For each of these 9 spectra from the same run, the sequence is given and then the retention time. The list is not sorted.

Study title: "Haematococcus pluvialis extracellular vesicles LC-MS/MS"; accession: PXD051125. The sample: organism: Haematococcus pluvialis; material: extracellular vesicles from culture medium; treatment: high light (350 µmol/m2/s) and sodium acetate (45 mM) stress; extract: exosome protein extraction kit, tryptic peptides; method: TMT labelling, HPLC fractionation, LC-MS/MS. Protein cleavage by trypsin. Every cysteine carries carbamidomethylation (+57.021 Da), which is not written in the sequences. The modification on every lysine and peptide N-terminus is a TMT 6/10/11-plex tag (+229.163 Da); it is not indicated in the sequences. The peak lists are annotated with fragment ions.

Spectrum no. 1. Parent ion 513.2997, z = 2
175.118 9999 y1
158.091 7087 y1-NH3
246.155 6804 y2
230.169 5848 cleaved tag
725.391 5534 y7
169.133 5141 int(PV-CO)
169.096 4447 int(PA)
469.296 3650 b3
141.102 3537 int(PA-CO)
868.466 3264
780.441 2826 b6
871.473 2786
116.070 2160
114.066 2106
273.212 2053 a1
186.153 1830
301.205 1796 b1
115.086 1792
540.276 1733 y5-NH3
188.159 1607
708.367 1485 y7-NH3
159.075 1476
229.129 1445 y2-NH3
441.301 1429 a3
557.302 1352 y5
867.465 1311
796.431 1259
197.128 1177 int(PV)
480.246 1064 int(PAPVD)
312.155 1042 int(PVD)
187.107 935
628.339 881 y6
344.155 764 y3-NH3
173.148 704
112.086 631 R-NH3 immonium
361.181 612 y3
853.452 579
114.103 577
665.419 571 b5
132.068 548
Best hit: APAPVDAR (almost certain, 98%)
Recorded at 15.0 min

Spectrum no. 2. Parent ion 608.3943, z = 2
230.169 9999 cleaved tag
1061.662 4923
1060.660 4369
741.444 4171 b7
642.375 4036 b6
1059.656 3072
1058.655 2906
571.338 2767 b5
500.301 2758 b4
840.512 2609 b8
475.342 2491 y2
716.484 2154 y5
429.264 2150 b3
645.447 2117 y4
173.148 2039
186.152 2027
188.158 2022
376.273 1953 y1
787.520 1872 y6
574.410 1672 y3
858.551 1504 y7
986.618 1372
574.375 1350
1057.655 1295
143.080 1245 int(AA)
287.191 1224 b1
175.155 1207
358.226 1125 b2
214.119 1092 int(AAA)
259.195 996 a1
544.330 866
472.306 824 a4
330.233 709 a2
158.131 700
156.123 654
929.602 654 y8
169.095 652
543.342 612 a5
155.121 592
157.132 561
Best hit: GAAAAAVVK (almost certain, 99%)
Recorded at 23.5 min

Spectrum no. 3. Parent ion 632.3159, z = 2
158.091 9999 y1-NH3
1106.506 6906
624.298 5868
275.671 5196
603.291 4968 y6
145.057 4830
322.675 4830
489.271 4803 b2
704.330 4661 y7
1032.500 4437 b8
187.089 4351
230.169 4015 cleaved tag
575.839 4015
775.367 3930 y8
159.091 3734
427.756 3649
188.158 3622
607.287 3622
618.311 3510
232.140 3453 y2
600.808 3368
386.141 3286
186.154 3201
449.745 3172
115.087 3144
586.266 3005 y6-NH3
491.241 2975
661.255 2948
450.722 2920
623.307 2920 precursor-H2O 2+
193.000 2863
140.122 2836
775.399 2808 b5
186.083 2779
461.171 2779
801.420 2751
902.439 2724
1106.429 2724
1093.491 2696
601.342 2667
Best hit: MQATNAADGR (almost certain, 99%)
Recorded at 13.9 min

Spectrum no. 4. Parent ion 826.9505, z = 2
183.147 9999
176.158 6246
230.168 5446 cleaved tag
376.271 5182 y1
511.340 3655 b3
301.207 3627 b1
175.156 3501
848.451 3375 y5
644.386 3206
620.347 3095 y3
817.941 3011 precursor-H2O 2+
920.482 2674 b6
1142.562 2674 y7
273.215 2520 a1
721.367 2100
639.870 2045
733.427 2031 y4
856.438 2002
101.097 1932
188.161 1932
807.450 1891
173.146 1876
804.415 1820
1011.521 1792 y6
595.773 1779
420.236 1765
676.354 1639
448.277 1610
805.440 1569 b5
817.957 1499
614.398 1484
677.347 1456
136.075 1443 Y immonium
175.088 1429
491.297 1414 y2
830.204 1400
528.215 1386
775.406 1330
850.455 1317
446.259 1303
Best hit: APIMYDIEDK (almost certain, 99%)
Recorded at 44.0 min

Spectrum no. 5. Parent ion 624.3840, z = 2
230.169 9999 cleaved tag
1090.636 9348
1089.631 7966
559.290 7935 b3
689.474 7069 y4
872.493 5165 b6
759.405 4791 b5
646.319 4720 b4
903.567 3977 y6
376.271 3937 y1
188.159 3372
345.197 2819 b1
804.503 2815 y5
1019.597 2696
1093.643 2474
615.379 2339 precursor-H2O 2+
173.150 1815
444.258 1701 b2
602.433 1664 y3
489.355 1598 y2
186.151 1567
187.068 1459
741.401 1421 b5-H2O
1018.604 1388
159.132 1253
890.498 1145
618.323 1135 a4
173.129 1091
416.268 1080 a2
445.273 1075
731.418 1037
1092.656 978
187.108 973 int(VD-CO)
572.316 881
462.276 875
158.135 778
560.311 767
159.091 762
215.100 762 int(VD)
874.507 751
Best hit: DVDSIIK (almost certain, 99%)
Recorded at 35.2 min

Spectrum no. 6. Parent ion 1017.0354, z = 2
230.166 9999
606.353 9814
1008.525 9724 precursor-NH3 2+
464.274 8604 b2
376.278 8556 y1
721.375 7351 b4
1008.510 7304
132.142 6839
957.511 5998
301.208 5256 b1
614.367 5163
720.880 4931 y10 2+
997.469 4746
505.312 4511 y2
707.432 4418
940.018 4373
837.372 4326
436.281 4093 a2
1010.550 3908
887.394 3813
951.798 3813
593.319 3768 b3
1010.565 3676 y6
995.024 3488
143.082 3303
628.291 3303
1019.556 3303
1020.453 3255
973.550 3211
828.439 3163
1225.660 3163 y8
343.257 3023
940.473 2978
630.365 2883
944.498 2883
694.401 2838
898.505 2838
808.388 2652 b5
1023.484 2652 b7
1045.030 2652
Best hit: AYEQSNTLYQTEK (almost certain, 99%)
Recorded at 29.4 min

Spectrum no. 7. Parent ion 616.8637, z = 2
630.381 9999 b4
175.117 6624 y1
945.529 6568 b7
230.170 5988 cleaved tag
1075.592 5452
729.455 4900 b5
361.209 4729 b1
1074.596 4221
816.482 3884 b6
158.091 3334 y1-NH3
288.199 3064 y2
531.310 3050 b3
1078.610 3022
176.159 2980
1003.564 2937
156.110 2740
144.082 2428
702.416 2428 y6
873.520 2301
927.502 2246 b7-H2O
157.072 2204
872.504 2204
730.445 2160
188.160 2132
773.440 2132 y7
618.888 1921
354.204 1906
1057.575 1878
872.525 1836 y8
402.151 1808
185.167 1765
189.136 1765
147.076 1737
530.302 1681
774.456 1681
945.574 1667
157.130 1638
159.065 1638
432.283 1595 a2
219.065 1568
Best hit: MVAVVSELR (almost certain, 99%)
Recorded at 41.7 min

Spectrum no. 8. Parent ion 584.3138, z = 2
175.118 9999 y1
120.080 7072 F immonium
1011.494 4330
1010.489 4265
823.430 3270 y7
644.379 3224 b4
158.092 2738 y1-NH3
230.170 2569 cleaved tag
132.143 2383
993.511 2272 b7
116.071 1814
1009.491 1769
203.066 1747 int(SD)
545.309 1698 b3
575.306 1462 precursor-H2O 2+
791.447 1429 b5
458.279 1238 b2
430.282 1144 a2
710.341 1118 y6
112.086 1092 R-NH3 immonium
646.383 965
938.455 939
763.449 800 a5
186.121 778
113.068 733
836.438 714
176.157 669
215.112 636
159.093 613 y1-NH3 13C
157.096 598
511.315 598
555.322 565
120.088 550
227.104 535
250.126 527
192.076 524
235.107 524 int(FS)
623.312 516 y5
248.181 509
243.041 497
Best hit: DISVFSDR (almost certain, 99%)
Recorded at 35.4 min

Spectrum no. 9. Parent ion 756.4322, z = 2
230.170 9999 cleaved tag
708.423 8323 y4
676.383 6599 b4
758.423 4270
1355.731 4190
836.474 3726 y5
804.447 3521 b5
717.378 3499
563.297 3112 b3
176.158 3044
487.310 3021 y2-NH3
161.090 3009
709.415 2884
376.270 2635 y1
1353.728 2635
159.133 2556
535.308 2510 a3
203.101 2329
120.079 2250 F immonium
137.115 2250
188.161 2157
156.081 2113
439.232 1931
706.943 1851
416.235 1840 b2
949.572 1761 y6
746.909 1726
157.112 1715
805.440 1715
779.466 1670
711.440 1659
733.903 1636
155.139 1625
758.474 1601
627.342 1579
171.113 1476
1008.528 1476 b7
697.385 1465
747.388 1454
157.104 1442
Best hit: EGFIQGFQK (almost certain, 99%)
Recorded at 41.4 min